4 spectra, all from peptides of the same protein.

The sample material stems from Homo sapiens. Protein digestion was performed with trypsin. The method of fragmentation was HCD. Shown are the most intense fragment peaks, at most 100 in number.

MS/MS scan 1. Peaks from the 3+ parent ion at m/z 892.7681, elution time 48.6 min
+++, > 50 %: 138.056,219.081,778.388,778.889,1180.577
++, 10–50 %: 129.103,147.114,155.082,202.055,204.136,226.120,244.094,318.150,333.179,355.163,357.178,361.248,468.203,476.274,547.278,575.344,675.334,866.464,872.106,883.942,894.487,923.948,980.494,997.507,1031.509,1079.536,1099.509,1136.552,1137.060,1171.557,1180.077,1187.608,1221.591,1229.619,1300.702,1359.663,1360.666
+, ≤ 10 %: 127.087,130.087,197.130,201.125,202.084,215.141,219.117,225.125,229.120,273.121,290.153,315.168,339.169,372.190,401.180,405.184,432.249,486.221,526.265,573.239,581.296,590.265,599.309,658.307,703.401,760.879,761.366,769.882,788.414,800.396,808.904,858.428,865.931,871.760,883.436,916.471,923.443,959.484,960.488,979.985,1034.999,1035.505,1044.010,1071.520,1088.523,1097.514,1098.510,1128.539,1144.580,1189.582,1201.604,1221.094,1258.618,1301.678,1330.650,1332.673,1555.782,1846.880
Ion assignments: 219.081 b_2; 1180.577 y_20^2+ M+1; 1180.077 y_20^2+; 1229.619 y_21^2+; 866.464 y_7; 318.150 b_3; 1137.060 y_19^2+ M+1; 476.274 y_4; 997.507 y_8; 361.248 y_3; 1360.666 y_11 M+1; 1359.663 y_11; 129.103 y_1-H2O; 1171.557 y_20-NH3^2+; 147.114 y_1; 575.344 y_5; 357.178 int(QLD); 1221.591 y_21-NH3^2+ M+1; 1136.552 y_19^2+; 923.948 y_15^2+ M+1; 1079.536 y_18^2+; 980.494 y_8-NH3; 155.082 b_2-CH4SO; 590.265 b_6; 405.184 b_4; 1044.010 y_17^2+; 1035.505 y_17-NH3^2+; 1144.580 y_9; 703.401 y_6; 1258.618 y_10; 979.985 y_16^2+; 526.265 b_6-CH4SO; 923.443 y_15^2+; 573.239 b_6-NH3; 130.087 y_1-NH3; 273.121 int(SNA); 1221.094 y_21-NH3^2+; 401.180 int(SNAQ); 865.931 y_14^2+; 290.153 a_3; 372.190 int(NEK); 808.904 y_13^2+; 1034.999 y_17-H2O^2+; 800.396 y_13-NH3^2+
Match: AM(ox)VSNAQLDNEKTNFMYQVDTLK
Posterior probability: 99%

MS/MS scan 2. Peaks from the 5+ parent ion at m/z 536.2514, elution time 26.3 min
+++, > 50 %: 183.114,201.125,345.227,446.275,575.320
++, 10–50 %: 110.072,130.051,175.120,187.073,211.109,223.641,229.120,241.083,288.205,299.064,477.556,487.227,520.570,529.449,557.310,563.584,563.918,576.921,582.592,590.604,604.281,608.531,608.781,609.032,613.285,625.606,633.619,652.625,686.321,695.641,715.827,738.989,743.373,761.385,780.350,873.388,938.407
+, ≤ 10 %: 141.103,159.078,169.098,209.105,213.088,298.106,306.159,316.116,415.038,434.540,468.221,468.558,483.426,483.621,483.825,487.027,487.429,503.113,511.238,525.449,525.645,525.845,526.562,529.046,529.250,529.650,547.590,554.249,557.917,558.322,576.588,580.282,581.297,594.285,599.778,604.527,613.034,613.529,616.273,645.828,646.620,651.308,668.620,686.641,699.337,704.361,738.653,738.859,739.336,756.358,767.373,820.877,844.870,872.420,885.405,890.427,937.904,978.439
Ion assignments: 345.227 y_3; 446.275 y_4; 201.125 a_2; 575.320 y_5; 175.120 y_1; 557.310 y_5-H2O; 761.385 y_7; 187.073 int(EG); 211.109 b_2-H2O; 110.072 imm H; 288.205 y_2; 229.120 b_2; 223.641 y_4^2+; 743.373 y_7-H2O; 686.321 y_18^3+; 890.427 y_8; 316.116 int(EEG); 704.361 y_6; 298.106 int(EEG-H2O); 141.103 int(PA-CO); 978.439 y_17^2+; 699.337 b_13-H2O^2+; 756.358 b_14-H2O^2+; 159.078 int(TG); 306.159 int(PAH); 885.405 b_16-H2O^2+; 872.420 y_8-H2O; 169.098 int(PA); 209.105 int(AH); 820.877 b_15-H2O^2+
Match: EVPAHSTEVGRDHNEEEGEETGLR
Posterior probability: 99%

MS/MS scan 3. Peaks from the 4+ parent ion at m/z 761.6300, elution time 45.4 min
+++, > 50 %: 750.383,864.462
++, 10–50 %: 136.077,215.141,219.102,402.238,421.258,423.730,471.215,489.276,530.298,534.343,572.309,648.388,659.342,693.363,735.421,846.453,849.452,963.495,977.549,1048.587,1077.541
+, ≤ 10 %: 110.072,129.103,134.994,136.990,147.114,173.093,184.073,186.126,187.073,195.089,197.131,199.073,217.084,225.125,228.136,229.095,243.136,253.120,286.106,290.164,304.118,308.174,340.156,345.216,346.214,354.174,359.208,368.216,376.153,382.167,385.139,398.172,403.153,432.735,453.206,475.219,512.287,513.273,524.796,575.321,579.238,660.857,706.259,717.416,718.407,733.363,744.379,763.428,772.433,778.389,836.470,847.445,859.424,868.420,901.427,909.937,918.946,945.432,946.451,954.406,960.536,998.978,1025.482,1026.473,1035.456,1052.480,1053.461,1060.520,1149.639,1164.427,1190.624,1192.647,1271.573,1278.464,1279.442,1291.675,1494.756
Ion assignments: 750.383 y_7; 864.462 b_8; 402.238 y_4; 977.549 b_9; 849.452 y_8; 1077.541 y_10; 648.388 b_6; 136.077 imm Y; 423.730 b_8-H2O^2+; 421.258 b_4; 963.495 y_9; 215.141 int(TL); 534.343 b_5; 693.363 y_6; 1048.587 b_10; 530.298 y_5; 489.276 b_9^2+; 846.453 b_8-H2O; 735.421 b_7; 345.216 y_3; 359.208 b_7-H2O^2+; 717.416 b_7-H2O; 513.273 y_5-NH3; 847.445 b_8-NH3; 308.174 b_3; 217.084 int(SE); 432.735 b_8^2+; 1060.520 y_10-NH3; 195.089 b_2; 147.114 y_1; 229.095 int(NN); 918.946 b_18-NH3^2+; 199.073 int(SE-H2O); 524.796 b_10^2+; 575.321 b_11^2+; 1190.624 y_11; 660.857 b_13^2+; 868.420 b_17-NH3^2+; 733.363 y_7-NH3; 243.136 int(EI); 368.216 b_7^2+; 304.118 int(TSD); 512.287 y_5-H2O; 197.131 int(TL-H2O); 129.103 y_1-H2O; 1025.482 y_20-NH3^2+; 1291.675 y_12; 225.125 int(EI-H2O); 228.136 int(LN); 286.106 int(TSD-H2O); 187.073 int(GE); 1149.639 b_11; 836.470 a_8; 110.072 imm H; 290.164 b_3-H2O; 173.093 int(AT)
Match: HGIILNSEIATNGETSDTLNNVGYQGPTK
Posterior probability: 90%

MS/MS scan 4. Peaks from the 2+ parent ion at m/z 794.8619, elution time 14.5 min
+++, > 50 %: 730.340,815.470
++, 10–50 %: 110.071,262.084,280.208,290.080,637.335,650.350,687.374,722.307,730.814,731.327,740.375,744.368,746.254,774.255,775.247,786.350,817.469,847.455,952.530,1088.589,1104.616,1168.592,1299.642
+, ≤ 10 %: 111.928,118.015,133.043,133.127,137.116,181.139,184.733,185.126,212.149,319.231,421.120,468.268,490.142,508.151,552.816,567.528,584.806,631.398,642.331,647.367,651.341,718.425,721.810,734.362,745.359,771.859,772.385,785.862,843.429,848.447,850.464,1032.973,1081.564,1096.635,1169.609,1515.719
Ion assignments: 815.470 y_7; 786.350 parent-NH3^2+; 290.080 b_2; 774.255 b_6; 952.530 y_8; 110.071 imm H; 746.254 a_6; 1168.592 y_10; 262.084 a_2; 1299.642 y_11; 508.151 b_4; 785.862 parent-H2O^2+; 421.120 b_3; 584.806 y_10^2+; 721.810 b_12^2+; 1081.564 y_9; 490.142 b_4-H2O; 718.425 y_6; 133.043 a_1
Match: C(cam)EMSEHPSQTVRK
Posterior probability: 99%

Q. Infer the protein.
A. Leucine-rich repeat flightless-interacting protein 1 (LRRFIP1, Q32MZ4).

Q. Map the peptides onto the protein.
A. AMVSNAQLDNEKTNFMYQVDTLK (174-196), HGIILNSEIATNGETSDTLNNVGYQGPTK (251-279), EVPAHSTEVGRDHNEEEGEETGLR (486-509), CEMSEHPSQTVRK (750-762).

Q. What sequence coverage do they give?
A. Covered residues: 89/808 (11%).